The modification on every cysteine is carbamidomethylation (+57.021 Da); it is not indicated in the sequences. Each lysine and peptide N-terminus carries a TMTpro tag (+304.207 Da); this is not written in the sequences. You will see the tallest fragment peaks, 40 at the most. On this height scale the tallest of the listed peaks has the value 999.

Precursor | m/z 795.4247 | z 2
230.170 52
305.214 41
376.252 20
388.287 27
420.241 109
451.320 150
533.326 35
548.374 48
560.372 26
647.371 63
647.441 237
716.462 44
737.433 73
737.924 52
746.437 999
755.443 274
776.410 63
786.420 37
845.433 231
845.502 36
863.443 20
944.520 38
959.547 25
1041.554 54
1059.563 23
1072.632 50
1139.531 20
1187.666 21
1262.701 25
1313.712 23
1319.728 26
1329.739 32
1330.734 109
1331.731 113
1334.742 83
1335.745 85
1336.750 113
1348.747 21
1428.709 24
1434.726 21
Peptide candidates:
1. DLNES(ph)PVK, confident
PTMs: phosphorylation on S5
Calculated mass: 1588.8359 Da
Precursor error: -0.7 ppm
Intensity explained: 62%
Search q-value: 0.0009
Protein match: BRCA1-A complex subunit RAP80 (UIMC1, Q96RL1)
Protein positions: 673-680
Residues the ladder does not order: P6-V7
Peaks accounted for: 746.437 = p-H3PO4(2+); 647.441 = y3; 845.433 = b5-H3PO4; 451.320 = y1; 420.241 = b1; 647.371 = b3; 776.410 = b4; 1041.554 = b7-H3PO4; 1072.632 = y7-H3PO4; 716.462 = y4-H3PO4; 305.214 = cleaved tag; 786.420 = p-H2O(2+); 845.502 = y5-H3PO4; 533.326 = b2; 959.547 = y6-H3PO4; 1139.531 = b7

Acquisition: The sample derives from Homo sapiens. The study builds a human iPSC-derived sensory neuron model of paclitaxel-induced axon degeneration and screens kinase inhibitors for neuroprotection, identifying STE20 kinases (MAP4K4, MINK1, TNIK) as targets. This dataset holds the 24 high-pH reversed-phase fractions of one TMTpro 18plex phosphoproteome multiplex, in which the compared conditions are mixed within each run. Experimental condition: run type: fraction series; extract: Fe-NTA phosphopeptide enrichment; fraction: 2. enzyme=trypsin. For these measurements the instrument was Orbitrap Ascend and fragmentation was done by HCD.